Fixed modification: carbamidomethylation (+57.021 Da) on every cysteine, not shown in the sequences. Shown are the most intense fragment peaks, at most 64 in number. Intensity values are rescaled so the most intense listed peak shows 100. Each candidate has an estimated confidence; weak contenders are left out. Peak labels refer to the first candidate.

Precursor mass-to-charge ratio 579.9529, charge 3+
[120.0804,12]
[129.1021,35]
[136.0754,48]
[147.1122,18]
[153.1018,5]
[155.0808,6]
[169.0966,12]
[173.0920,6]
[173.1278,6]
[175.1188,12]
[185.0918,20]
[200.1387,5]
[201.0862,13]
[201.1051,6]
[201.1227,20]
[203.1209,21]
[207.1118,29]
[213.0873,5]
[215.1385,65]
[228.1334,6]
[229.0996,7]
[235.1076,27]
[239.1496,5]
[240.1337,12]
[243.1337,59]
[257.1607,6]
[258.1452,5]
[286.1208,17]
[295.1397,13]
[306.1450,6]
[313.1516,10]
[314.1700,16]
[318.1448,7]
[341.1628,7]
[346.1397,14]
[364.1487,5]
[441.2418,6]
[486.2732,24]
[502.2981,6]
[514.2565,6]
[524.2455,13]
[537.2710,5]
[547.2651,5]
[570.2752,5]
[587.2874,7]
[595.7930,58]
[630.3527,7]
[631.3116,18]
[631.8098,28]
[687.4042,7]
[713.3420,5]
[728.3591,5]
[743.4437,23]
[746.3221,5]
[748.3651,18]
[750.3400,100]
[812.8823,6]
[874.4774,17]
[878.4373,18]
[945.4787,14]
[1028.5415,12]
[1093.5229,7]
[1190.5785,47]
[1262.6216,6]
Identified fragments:
* 750.3400 = y_6
* 215.1385 = a_2
* 243.1337 = b_2
* 595.7930 = y_10(2+)
* 136.0754 = imm(Y)
* 1190.5785 = y_10
* 207.1118 = int(AY-28)
* 235.1076 = int(AY)
* 185.0918 = int(PS)
* 748.3651 = y_13(2+)
* 631.3116 = y_11(2+)
* 878.4373 = y_7
* 314.1700 = b_3
* 346.1397 = int(EAY-18)
* 201.0862 = int(EA)
* 295.1397 = int(PSQ-18)
* 524.2455 = y_4
* 169.0966 = int(AP)
* 313.1516 = int(PSQ)
* 1093.5229 = y_9
* 318.1448 = y_5-18(2+)
* 441.2418 = int(PSQK)
* 173.0920 = int(EA-28)
* 812.8823 = y_14(2+)
* 306.1450 = int(AYA)
* 257.1607 = int(QK)
* 547.2651 = y_9(2+)
* 364.1487 = int(EAY)
Potential peptides:
#1 IEAYAPSQKPEGERY (confidence 0.99)
Formula: C77H116N20O26
Mass error: -0.1 ppm
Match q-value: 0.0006
Protein's organism: Phaeocystis antarctica
Order not fixed by the main ion series: S7-Q8, P10-E11, G12-Y15

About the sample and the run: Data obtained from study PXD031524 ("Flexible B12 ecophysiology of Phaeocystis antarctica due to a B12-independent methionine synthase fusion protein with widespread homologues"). organism=Phaeocystis antarctica. Enzyme used for proteolysis: trypsin. Spectra from Q Exactive.